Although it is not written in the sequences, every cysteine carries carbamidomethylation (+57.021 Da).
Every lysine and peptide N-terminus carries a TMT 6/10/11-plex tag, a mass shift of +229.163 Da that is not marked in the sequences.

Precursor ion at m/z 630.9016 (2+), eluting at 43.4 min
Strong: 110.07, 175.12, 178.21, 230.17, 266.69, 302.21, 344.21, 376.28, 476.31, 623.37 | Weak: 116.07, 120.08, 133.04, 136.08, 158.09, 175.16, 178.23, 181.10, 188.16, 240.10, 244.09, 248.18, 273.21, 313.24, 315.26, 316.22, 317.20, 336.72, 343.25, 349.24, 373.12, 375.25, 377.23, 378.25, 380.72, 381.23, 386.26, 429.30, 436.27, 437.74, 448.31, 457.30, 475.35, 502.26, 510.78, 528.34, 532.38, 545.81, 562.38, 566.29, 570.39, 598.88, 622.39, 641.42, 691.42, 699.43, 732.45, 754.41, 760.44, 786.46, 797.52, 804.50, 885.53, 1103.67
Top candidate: NILESVK [0.50] or NLLESVK [0.50]
I/L variants: identical fragment masses.
Neutral mass: 1259.789 Da
Fragment ions (top candidate):
whole tag: 230.17
a1: 316.22
b1: 344.21
y1: 376.28
a2: 429.30
b2: 457.30
y2: 475.35
y3: 562.38
b3: 570.39
prec-NH3++: 622.39
y4: 691.42
b4: 699.43
b5: 786.46
y5: 804.50
b6: 885.53

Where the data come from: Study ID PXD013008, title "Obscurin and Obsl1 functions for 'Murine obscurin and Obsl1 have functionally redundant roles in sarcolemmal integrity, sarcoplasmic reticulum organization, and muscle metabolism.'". The sample material stems from Mus musculus. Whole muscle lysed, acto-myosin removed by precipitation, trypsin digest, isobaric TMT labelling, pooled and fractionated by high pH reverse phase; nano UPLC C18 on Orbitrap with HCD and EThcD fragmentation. Sample details: run type: fraction series; material: soleus muscle. Digestion of the proteins employed trypsin. Data were collected with HCD fragmentation on LTQ Orbitrap Elite.